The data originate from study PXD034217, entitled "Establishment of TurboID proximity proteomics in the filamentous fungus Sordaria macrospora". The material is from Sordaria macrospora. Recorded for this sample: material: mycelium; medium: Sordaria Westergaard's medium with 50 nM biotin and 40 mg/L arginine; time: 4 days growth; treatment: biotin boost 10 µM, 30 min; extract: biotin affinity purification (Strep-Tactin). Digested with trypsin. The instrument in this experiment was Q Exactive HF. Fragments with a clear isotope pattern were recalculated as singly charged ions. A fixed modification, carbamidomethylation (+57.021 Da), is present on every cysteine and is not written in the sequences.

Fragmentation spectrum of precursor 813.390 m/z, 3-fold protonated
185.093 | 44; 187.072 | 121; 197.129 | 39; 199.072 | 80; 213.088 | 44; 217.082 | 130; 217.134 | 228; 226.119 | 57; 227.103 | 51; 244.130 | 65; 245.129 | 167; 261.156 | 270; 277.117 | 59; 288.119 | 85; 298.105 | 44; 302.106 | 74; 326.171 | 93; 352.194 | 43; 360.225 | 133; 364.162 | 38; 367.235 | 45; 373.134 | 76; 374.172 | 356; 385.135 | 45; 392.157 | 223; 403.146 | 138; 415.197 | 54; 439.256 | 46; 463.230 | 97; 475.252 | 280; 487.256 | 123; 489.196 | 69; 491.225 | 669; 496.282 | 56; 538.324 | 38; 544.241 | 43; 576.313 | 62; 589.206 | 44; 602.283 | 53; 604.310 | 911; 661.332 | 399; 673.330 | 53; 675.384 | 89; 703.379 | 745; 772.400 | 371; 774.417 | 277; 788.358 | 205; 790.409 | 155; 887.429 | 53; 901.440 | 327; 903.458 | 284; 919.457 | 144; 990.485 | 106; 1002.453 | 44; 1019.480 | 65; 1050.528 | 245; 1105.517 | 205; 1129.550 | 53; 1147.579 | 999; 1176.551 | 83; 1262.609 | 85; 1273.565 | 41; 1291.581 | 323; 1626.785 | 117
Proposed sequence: (+27.99)-HPEVLVSEADADPFEIWDVNK, probability 80%
What each peak is:
| m/z | ion |
|---|---|
| 261.156 | y2 |
| 360.225 | y3 |
| 475.252 | y4 |
| 661.332 | y5 |
| 774.417 | y6 |
| 903.458 | y7 |
| 1050.528 | y8 |
| 1147.579 | y9 |
| 1262.609 | y10 |
| 392.157 | b3 |
| 491.225 | b4 |
| 604.310 | b5 |
| 703.379 | b6 |
| 352.194 | b6++ |
| 790.409 | b7 |
| 919.457 | b8 |
| 990.485 | b9 |
| 1105.517 | b10 |
| 1176.551 | b11 |
| 1291.581 | b12 |
| 244.130 | y2-NH3 |
| 772.400 | b7-H2O |
| 901.440 | b8-H2O |
| 1273.565 | b12-H2O |
| 364.162 | a3 |
| 463.230 | a4 |
| 576.313 | a5 |
| 675.384 | a6 |
| 185.093 | int(DP-CO) |
| 187.072 | int(AD) |
| 199.072 | int(SE-H2O) |
| 213.088 | int(DP) |
| 217.082 | int(SE) |
| 217.134 | int(PF-CO) |
| 227.103 | int(PE) |
| 245.129 | int(PF) |
| 277.117 | int(FE) |
| 288.119 | int(SEA) |
| 326.171 | int(PEV) |
| 373.134 | int(ADAD) |
| 374.172 | int(PFE) |
| 403.146 | int(SEAD) |
| 415.197 | int(IWD) |
| 439.256 | int(PEVL) |
| 487.256 | int(PFEI) |
| 489.196 | int(DPFE) |
| 538.324 | int(PEVLV) |
| 544.241 | int(EIWD) |
| 788.358 | int(PFEIWD) |